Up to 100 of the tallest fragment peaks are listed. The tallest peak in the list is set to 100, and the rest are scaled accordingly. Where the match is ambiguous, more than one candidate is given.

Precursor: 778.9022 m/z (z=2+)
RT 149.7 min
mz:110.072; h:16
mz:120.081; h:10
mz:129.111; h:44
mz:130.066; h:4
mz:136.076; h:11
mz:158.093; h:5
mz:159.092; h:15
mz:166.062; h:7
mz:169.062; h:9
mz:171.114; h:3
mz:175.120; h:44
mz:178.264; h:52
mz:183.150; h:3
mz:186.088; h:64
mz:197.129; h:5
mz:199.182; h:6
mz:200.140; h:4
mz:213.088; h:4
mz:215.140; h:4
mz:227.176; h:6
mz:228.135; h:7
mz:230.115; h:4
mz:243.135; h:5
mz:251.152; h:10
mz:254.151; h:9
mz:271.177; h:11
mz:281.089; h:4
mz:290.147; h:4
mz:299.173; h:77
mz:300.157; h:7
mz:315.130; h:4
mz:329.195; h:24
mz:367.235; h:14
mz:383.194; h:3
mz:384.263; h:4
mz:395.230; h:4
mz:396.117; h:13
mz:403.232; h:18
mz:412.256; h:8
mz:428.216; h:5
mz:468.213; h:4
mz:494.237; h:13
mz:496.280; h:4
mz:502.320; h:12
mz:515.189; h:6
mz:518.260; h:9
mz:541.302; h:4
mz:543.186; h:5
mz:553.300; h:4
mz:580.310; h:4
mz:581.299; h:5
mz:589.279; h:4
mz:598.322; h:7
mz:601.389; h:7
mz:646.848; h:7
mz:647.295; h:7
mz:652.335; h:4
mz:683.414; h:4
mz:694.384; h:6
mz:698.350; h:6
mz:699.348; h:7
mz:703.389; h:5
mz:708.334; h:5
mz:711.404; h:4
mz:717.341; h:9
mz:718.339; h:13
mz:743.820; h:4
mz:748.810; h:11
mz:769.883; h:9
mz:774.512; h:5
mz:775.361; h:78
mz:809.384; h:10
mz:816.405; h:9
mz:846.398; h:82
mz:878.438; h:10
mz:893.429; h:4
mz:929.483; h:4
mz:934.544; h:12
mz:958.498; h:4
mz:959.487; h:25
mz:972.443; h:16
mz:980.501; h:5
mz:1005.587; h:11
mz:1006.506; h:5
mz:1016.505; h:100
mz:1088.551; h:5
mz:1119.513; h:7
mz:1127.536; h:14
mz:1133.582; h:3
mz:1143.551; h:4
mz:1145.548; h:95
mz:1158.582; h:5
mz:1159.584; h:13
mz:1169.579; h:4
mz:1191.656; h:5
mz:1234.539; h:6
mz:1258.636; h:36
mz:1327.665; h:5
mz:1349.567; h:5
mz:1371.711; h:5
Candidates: {"ANLLEGLAGAEDLDR": "near certain, 99%"}
Calculated monoisotopic mass: 1555.7842 Da; Matched intensity: 59%; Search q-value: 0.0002; From protein: Heat-inducible transcription repressor HrcA (hrcA, Q2KDA0); Protein positions: 261-275; Precursor neutral mass: 1555.790 Da; Residues the ladder does not order: A1-N2, A10-E11
Ions assigned:
- a2, 158.09
- b2-NH3, 169.06
- int. GL, 171.11
- y1, 175.12
- b2, 186.09
- int. LL-CO, 199.18
- int. NL-CO, 200.14
- int. LE-CO, 215.14
- int. LL, 227.18
- int. NL, 228.14
- int. LE, 243.14
- a3, 271.18
- y2, 290.15
- b3, 299.17
- int. LEG, 300.16
- a4, 384.26
- b4-NH3, 395.23
- y3, 403.23
- b4, 412.26
- y4, 518.26
- b5, 541.30
- b6-H2O, 580.31
- b6-NH3, 581.30
- b6, 598.32
- a7, 683.41
- b7-NH3, 694.38
- b7, 711.40
- y6, 718.34
- y7, 775.36
- y8, 846.40
- y9, 959.49
- y10, 1016.51
- y11-H2O, 1127.54
- y11, 1145.55
- y12, 1258.64
- y13, 1371.71

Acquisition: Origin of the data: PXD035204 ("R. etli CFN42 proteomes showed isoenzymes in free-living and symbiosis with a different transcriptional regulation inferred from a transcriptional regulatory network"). Source organism: Rhizobium etli CFN 42. The sample: strain: CFN42; material: bacteroids from root nodules; setting: symbiosis with Phaseolus vulgaris; time: 18 days post-inoculation. The digestion used trypsin. Instrument: LTQ; fragmentation: HCD.